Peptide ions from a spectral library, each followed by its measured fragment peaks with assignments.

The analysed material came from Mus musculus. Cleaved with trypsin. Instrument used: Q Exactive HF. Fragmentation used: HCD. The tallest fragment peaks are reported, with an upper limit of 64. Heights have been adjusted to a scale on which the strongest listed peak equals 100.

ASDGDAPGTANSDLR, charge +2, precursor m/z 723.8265
<pre>
[127.051:2]
[129.102:2]
[131.082:3] (a2)
[136.062:2]
[141.066:6] (b2-H2O)
[143.082:2]
[155.081:2] (internal-PG)
[159.077:6] (b2)
[173.056:3] (internal-DG)
[173.129:3]
[175.119:8] (y1)
[187.071:2] (internal-DA)
[203.067:4] (internal-SD)
[242.077:2] (internal-SDG-H2O)
[244.093:5] (internal-GDA)
[256.093:7] (b3-H2O)
[256.130:2] (internal-PGT)
[260.088:5] (internal-SDG)
[270.073:2]
[274.103:4] (b3)
[285.120:2]
[288.082:17] (internal-DGD)
[288.203:50] (y2)
[295.103:4]
[309.157:2]
[313.114:2] (b4-H2O)
[315.130:4]
[331.125:3] (b4)
[341.110:2]
[357.103:6]
[357.142:2]
[359.120:4] (internal-DGDA)
[364.125:3]
[375.115:8] (internal-SDGD)
[382.135:5]
[383.121:3]
[385.098:3]
[392.118:2]
[400.147:6]
[401.131:4]
[410.129:9]
[411.121:2]
[428.139:15] (b5-H2O)
[430.156:2]
[446.151:8] (b5)
[456.731:4] (y9-H2O(2+))
[465.735:22] (y9(2+))
[472.168:5]
[481.168:2]
[490.259:2] (y4)
[499.177:6] (b6-H2O)
[501.255:5] (y10(2+))
[517.189:4] (b6)
[604.309:5] (y5)
[625.260:2]
[643.268:5]
[675.342:8] (y6)
[776.389:5] (y7)
[833.409:13] (y8)
[912.453:3] (y9-H2O)
[913.453:5]
[930.463:100] (y9)
[1001.503:13] (y10)
[1116.526:3] (y11)
</pre>
Reliability: confident